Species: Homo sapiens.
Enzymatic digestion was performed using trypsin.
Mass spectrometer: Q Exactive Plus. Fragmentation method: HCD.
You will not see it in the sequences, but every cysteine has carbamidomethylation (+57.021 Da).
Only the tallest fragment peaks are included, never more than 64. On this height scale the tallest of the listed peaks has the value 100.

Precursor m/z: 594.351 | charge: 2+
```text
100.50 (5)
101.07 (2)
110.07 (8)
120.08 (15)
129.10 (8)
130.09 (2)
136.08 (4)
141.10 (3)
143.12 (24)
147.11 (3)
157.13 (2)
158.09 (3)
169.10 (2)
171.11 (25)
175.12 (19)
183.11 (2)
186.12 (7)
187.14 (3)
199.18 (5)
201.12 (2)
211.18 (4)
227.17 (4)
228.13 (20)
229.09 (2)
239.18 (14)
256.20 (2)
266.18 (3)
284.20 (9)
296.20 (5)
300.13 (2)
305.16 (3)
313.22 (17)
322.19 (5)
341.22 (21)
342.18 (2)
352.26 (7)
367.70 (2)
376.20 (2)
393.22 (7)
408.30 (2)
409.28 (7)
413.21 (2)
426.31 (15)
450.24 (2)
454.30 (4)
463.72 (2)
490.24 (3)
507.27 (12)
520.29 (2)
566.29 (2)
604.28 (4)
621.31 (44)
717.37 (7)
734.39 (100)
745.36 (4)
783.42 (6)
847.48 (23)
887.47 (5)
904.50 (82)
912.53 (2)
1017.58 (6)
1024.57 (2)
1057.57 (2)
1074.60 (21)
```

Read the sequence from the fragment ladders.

The precursor ion at m/z 594.351 carries charge 2+, so its neutral mass is 1186.687 Da.

y series, reading in from the C-terminus, initial value water plus a proton (19.018):
y1 175.12: +156.10 = R
y2 322.19: +147.07 = F
y3 393.22: +71.03 = A
y4 507.27: +114.05 = N
y5 621.31: +114.04 = N
y6 734.39: +113.08 = L/I
y7 847.48: +113.09 = L/I
y8 904.50: +57.02 = G
y9 1017.58: +113.08 = L/I
y10 1074.60: +57.02 = G
From the last y ion to the whole peptide (MH+): 113.09 = L/I

b series | from N-terminus | start H+ (1.007):
b2 171.11: +170.10 = possibly A + V, or G + L/I
b3 284.20: +113.09 = L/I
b4 341.22: +57.02 = G
b5 454.30: +113.08 = L/I

Record: peptide LGLGILNNAFR, matched; mass 1186.682 Da, calculated. Note that the steps do not separate L from I.

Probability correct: 99%
Explained peaks:
120.08,imm(F)
143.12,a2
158.09,y1-NH3
171.11,b2
175.12,y1
199.18,internal IL-CO
227.17,internal IL
228.13,internal LN
229.09,internal NN
256.20,a3
266.18,b3-H2O
284.20,b3
300.13,internal NNA
305.16,y2-NH3
313.22,a4
322.19,y2
341.22,b4
342.18,internal LNN
367.70,y6²⁺
376.20,y3-NH3
393.22,y3
413.21,internal LNNA
426.31,a5
454.30,b5
490.24,y4-NH3
507.27,y4
604.28,y5-NH3
621.31,y5
717.37,y6-NH3
734.39,y6
847.48,y7
887.47,y8-NH3
904.50,y8
1017.58,y9
1057.57,y10-NH3
1074.60,y10